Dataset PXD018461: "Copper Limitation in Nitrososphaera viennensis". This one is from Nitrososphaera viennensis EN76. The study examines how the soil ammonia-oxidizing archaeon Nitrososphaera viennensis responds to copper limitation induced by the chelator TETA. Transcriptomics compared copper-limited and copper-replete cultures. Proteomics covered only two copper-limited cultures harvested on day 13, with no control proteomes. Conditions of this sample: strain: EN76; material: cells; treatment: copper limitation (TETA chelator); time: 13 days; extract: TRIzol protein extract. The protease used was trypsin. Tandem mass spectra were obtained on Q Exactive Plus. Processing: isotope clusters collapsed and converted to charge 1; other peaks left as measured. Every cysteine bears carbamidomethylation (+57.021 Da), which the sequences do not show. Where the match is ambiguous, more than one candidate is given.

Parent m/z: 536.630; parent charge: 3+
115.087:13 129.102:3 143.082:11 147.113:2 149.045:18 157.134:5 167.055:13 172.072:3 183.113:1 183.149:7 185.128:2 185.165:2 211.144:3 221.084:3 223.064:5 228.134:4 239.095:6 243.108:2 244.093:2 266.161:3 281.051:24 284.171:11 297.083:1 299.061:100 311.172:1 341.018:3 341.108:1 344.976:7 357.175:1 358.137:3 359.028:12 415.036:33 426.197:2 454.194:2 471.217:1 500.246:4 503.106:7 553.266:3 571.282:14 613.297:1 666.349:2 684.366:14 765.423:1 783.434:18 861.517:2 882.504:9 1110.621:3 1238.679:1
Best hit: AALNGADLVVLATDHK [secure, 99%]
Modifications: none; Elemental formula: C70H118N20O23; Monoisotopic mass: 1606.8679 Da; Intensity explained: 30%; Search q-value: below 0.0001; Protein match: UDP-N-acetyl-D-mannosamine dehydrogenase (NVIE_027330, A0A060HPE7); Location: 400-415; Taxon: Nitrososphaera viennensis; Order taken from the database: L3-N4, G5-A6, T13-D14
Ion assignments:
115.087 13 a_2
129.102 3 y_1-H2O
143.082 11 b_2
147.113 2 y_1
149.045 18 ?
157.134 5 ?
167.055 13 ?
172.072 3 ?
183.113 1 ?
183.149 7 ?
185.128 2 ?
185.165 2 ?
211.144 3 ?
221.084 3 ?
223.064 5 ?
228.134 4 ?
239.095 6 ?
243.108 2 int NGA
244.093 2 int GAD
266.161 3 y_2-H2O
281.051 24 ?
284.171 11 y_2
297.083 1 ?
299.061 100 ?
311.172 1 ?
341.018 3 ?
341.108 1 ?
344.976 7 ?
357.175 1 int GADL
358.137 3 int NGAD
359.028 12 ?
415.036 33 ?
426.197 2 ?
454.194 2 ?
471.217 1 ?
500.246 4 y_4
503.106 7 ?
553.266 3 y_5-H2O
571.282 14 y_5
613.297 1 b_7
666.349 2 ?
684.366 14 y_6
765.423 1 y_7-H2O
783.434 18 y_7
861.517 2 ?
882.504 9 y_8
1110.621 3 y_10
1238.679 1 y_12